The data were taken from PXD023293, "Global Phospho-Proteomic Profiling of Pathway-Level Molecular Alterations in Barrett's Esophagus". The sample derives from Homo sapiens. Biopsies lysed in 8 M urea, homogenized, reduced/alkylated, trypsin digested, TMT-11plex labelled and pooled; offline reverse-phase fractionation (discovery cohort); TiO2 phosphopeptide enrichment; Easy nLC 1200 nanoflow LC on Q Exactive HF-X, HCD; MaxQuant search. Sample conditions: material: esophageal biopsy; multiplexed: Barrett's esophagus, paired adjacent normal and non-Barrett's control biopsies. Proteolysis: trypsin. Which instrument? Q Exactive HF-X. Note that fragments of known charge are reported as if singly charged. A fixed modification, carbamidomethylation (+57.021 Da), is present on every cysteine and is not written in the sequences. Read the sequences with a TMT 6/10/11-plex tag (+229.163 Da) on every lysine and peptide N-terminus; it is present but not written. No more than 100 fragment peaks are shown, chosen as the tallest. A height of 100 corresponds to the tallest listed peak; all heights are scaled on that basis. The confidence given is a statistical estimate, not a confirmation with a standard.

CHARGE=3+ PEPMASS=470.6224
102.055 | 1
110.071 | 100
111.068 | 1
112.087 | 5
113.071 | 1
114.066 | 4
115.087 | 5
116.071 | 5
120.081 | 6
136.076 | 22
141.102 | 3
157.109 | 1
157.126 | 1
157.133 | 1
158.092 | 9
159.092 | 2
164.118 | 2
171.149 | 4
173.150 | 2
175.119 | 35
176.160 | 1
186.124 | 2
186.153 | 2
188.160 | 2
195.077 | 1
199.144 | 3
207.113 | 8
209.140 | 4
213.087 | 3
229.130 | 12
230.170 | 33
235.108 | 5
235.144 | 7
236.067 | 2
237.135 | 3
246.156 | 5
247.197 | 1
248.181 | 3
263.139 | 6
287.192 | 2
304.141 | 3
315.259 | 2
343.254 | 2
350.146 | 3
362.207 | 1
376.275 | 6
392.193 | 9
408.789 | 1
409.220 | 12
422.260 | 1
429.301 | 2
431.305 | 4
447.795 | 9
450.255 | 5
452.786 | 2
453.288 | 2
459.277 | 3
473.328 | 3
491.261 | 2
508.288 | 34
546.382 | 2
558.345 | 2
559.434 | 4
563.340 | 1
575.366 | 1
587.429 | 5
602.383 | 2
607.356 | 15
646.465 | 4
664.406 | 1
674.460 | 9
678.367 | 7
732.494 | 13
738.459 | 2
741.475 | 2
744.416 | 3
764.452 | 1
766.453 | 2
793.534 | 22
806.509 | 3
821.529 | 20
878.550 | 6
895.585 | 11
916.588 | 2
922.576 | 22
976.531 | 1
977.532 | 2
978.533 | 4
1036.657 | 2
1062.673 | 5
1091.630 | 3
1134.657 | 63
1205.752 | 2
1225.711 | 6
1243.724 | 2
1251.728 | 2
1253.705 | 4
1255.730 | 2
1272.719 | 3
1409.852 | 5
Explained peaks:
m/z 175.12: y1 +R
m/z 732.49: y4 +LSK
m/z 287.19: b1 +G
m/z 450.26: b2 +Y
m/z 563.34: b3 +I
m/z 678.37: b4 +D
m/z 157.11: y1-H2O
m/z 158.09: y1-NH3
m/z 602.38: y3-NH3
m/z 422.26: a2
m/z 1409.85: p
m/z 112.09: imm. R-NH3
m/z 136.08: imm. Y
m/z 230.17: whole tag
Top candidate: GYIDLSKR
Reliability: strong, 90%
Mods: only the fixed ones
Chemical formula: C58[13C]8H110N14[15N]2O17
Calculated monoisotopic mass: 1408.8444 Da
Intensity explained: 21%
Cleavages seen: 5 of 7
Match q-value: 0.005
Protein match: Eukaryotic translation initiation factor 2 subunit 1 (EIF2S1, P05198)
Residues: 81-88
Taxon: Homo sapiens